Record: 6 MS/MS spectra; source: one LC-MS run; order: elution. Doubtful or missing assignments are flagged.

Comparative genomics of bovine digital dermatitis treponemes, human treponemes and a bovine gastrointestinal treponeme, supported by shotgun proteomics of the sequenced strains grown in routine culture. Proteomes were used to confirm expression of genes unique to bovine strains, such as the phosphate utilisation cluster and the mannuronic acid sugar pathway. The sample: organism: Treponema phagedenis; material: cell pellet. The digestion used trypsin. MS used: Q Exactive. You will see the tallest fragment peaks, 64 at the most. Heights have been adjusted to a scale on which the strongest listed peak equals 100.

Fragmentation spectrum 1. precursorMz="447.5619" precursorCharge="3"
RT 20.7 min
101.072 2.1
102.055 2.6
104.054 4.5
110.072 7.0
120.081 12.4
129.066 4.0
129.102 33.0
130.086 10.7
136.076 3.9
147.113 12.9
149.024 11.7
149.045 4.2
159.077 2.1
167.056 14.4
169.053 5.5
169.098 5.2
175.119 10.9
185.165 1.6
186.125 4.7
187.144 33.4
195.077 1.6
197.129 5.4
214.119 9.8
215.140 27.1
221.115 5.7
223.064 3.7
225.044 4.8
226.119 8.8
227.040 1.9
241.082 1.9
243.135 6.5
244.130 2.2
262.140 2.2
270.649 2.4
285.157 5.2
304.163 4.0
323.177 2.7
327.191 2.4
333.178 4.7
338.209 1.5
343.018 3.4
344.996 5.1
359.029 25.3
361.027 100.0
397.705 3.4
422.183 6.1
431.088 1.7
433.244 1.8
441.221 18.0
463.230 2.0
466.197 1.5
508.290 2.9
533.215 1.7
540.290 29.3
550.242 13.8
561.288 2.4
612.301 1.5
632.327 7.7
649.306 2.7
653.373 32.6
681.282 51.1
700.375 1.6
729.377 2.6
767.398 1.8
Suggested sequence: [Gln->pyro-Glu]-QEDKKPALDADK, probability 90%
Calculated monoisotopic mass: 1339.6620 Da
What each peak is: {"imm(Q)": 101.07, "imm(E)": 102.06, "y1-H2O": 129.10, "y1-NH3": 130.09, "y1": 147.11, "b2": 241.08, "y2-H2O": 244.13, "y2": 262.14, "y3": 333.18, "b4-H2O": 466.20, "y5": 561.29, "b5": 612.30, "y6": 632.33, "y7": 729.38}

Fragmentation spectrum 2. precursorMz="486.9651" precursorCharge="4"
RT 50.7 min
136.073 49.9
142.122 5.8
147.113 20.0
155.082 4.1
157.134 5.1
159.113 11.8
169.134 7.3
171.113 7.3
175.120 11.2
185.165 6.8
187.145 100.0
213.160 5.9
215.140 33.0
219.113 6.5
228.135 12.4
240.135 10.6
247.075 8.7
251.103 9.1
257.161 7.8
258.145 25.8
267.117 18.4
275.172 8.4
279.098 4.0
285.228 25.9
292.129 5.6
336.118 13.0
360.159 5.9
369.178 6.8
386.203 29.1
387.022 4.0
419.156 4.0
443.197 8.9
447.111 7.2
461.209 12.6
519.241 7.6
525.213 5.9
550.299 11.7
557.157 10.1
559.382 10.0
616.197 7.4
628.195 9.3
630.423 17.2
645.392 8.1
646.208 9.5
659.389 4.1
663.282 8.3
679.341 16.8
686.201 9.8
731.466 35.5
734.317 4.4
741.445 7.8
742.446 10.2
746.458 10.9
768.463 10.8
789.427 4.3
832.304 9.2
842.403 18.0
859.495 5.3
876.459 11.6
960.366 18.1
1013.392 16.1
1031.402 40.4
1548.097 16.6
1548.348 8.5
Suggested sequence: none found

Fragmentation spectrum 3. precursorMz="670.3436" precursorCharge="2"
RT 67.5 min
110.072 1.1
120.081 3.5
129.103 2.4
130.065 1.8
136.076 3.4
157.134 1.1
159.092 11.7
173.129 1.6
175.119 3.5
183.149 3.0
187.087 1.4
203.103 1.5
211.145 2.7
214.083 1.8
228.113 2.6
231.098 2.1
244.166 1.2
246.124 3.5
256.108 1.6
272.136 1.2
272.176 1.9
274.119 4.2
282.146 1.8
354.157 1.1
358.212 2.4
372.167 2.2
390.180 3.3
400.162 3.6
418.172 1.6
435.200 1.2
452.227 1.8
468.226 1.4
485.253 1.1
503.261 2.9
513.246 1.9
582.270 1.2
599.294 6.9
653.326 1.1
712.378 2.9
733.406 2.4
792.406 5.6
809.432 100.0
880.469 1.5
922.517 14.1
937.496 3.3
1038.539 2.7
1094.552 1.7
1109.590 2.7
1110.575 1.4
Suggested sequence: GSSWLPIFYNR, probability 99%
Calculated monoisotopic mass: 1338.6721 Da
What each peak is: {"imm(F)": 120.08, "imm(Y)": 136.08, "imm(W)": 159.09, "y1": 175.12, "int LP-CO": 183.15, "int LP": 211.15, "b3-H2O": 214.08, "int SW-CO": 246.12, "int SW-H2O": 256.11, "y2-NH3": 272.14, "int SW": 274.12, "int PIF": 358.21, "a4": 390.18, "b4-H2O": 400.16, "b4": 418.17, "y3-NH3": 435.20, "y3": 452.23, "b5-H2O": 513.25, "y4-NH3": 582.27, "y4": 599.29, "y5": 712.38, "y6-NH3": 792.41, "y6": 809.43, "y7": 922.52}

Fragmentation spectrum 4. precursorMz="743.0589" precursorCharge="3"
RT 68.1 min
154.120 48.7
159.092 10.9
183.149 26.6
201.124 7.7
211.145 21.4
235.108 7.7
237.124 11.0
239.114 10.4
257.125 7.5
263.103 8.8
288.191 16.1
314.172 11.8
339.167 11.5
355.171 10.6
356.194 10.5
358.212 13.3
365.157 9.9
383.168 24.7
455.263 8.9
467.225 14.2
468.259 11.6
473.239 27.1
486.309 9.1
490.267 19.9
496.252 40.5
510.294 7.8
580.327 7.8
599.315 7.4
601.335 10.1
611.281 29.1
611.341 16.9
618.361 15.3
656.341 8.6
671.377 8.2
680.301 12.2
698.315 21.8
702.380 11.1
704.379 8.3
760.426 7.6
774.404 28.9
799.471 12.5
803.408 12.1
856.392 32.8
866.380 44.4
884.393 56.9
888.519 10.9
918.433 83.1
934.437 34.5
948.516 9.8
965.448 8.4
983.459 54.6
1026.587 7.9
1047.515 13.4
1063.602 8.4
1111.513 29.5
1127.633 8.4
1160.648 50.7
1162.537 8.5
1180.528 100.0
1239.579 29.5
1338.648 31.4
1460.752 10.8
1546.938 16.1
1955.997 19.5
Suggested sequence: unknown
Part of the spectrum fits: ALREEGFDFDIC[Carbamidomethyl]YTSYLK (3+), giving y4 510.29, b5 599.32, y5 611.34, b6 656.34, y6 774.40, b7 803.41, b8 918.43, y7 934.44, y8 1047.52, y9 1162.54, b10 1180.53

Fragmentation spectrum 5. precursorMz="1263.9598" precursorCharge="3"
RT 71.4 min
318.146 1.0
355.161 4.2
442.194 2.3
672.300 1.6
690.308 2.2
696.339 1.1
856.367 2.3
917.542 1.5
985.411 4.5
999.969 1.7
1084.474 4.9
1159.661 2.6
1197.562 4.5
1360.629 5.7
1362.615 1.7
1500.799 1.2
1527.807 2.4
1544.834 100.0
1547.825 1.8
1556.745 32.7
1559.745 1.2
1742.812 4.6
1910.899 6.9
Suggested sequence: unknown

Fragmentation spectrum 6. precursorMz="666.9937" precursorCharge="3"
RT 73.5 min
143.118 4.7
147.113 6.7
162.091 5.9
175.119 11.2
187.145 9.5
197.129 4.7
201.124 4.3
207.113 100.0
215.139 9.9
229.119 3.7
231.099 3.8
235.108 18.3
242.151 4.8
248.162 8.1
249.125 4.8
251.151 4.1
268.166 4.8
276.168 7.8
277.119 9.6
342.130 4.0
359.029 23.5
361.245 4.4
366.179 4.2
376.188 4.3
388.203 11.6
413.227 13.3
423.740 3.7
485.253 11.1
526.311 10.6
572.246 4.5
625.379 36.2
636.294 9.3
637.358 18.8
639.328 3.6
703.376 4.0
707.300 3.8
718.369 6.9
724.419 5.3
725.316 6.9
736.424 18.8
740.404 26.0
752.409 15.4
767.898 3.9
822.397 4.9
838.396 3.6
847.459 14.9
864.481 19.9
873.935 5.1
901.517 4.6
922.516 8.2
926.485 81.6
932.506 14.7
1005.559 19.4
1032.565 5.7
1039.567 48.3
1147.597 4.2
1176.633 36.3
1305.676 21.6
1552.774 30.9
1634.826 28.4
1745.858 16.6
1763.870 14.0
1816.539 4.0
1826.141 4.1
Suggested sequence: unknown
Part of the spectrum fits: FTVHPGILGTLQVFEITK (3+), giving y1 147.11, y2 248.16, b2 249.13, y3 361.25, b4 485.25, y5 637.36, b6 639.33, y6 736.42, b7 752.41, y7 864.48, b9 922.52